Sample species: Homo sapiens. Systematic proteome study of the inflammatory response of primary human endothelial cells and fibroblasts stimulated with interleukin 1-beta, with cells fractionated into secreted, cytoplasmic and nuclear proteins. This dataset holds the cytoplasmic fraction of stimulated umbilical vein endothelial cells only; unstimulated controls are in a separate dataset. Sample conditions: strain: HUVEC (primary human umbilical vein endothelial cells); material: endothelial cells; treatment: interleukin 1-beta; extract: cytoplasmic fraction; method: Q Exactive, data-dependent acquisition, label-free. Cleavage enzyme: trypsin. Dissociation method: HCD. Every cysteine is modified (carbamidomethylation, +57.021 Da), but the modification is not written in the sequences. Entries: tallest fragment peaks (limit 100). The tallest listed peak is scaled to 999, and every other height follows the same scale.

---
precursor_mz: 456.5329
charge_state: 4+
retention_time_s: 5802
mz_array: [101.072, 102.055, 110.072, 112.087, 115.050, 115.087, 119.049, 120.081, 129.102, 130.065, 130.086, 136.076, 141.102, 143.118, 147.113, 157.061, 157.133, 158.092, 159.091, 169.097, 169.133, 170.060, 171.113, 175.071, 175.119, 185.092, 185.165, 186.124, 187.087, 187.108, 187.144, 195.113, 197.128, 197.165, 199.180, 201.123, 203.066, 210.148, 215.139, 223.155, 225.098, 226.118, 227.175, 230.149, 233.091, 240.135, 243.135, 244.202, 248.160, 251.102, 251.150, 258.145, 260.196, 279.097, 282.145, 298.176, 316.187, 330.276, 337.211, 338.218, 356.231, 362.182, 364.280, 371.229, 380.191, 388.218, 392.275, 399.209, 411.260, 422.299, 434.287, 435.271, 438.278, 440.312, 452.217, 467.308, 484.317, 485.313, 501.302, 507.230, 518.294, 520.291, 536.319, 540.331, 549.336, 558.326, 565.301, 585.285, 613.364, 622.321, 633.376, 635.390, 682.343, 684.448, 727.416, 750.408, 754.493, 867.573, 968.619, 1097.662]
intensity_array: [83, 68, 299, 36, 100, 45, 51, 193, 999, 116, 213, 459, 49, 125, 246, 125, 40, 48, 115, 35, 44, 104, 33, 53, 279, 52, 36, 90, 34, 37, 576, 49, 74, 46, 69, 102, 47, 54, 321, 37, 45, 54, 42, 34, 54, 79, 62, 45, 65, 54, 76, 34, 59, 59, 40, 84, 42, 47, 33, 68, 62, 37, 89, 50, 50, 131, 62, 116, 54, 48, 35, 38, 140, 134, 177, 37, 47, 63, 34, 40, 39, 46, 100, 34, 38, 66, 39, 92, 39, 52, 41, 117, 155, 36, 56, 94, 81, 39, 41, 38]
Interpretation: GGKLEKLETLLRPQLK
Probability correct: 99%
Mods: none; Elemental formula: C82H147N23O23; Bonds covered: 11 of 15; Stretches of unproven order: K3-L4, L11-R12, P13-Q14
Assignments:
- 101.072: immonium Q
- 102.055: immonium E
- 112.087: immonium R-NH3
- 115.050: b2
- 129.102: y1-H2O
- 130.086: y1-NH3
- 147.113: y1
- 226.118: b3-NH3
- 243.135: b5^2
- 260.196: y2
- 298.176: b6-H2O^2
- 338.218: b4-H2O
- 356.231: b4
- 371.229: y3-NH3
- 434.287: y7^2
- 485.313: y4
- 540.331: y9-H2O^2
- 549.336: y9^2
- 613.364: b6
- 754.493: y6
- 867.573: y7
- 968.619: y8
- 1097.662: y9